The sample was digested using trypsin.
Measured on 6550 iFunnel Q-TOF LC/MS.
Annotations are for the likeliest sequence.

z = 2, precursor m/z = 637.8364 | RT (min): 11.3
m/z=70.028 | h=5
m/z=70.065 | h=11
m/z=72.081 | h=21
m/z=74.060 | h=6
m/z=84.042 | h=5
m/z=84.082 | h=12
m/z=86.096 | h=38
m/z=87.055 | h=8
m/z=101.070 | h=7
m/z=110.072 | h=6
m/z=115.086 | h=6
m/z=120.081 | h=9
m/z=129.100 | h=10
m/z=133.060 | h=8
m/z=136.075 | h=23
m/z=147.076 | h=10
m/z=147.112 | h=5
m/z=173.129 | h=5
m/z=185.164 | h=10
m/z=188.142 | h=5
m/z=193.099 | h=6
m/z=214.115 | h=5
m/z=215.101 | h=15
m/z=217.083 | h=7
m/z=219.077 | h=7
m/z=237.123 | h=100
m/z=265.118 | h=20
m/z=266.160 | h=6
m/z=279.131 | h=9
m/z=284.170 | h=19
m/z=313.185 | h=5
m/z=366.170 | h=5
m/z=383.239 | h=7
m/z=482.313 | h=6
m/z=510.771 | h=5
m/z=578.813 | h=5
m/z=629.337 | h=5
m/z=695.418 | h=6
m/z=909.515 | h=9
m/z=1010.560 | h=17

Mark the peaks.
- 72.081: immonium V
- 74.060: a1+
- 84.082: immonium K-NH3
- 87.055: immonium N
- 110.072: immonium H
- 129.100: y1-H2O+
- 136.075: immonium Y
- 147.112: y1+
- 215.101: internal DV
- 217.083: internal TD
- 237.123: a2+
- 265.118: b2+
- 266.160: y2-H2O+
- 284.170: y2+
- 313.185: internal VNV
- 366.170: b3+
- 383.239: y3+
- 482.313: y4+
- 695.418: y6+
- 909.515: y8+
- 1010.560: y9+

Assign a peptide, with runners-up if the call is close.
TYTDVNVVVHK
Confidence: 0.90

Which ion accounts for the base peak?
The signal at m/z 237.123 is annotated a2+: the first 2 residues (TY), charge 1+, minus CO.

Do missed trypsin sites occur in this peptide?
Count: 0.